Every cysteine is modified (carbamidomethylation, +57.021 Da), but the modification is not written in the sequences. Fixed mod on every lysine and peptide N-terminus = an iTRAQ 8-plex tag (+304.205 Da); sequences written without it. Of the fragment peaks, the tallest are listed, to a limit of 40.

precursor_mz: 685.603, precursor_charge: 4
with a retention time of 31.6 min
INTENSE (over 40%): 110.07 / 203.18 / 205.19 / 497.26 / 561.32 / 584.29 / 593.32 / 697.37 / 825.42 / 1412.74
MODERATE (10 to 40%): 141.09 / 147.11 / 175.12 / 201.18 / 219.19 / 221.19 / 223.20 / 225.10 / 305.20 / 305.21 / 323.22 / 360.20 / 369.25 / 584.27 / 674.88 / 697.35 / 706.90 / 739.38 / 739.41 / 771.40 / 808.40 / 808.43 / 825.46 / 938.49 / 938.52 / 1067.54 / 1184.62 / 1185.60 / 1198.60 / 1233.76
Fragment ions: 175.12 (y1 +R), 360.20 (y3 +AN), 497.26 (y4 +H), 584.29 (y5 +S), 697.37 (y6 +L), 825.42 (y7 +Q), 938.52 (y8 +I), 1198.60 (y10 +ME), 369.25 (b1^2+ +K), 593.32 (b5^2+), 706.90 (b7^2+ +LN), 771.40 (b8^2+ +E), 808.40 (y7-NH3), 225.10 (internal SH), 110.07 (immonium H), 305.21 (tag ion)
Ranking: {"KM[Oxidation]EGDLNEMEIQLSHANR": "almost certain"}
Modified residues: oxidation on M2; Monoisotopic mass: 2738.3941 Da; Explained intensity: 51%; Cleavages seen: 11 of 17; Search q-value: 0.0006; Neutral mass: 2738.383 Da; Order not shown by the fragments: M2-D5, L6-N7, M9-E10, A16-N17

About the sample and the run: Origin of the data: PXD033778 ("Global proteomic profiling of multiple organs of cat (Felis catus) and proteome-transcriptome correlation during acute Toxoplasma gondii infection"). Sample: Felis catus. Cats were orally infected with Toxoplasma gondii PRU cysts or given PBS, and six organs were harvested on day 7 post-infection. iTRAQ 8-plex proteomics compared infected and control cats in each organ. Sample conditions: time: 7 days post-infection. Peptides were produced with trypsin as the protease. Instrument of acquisition: TripleTOF 5600.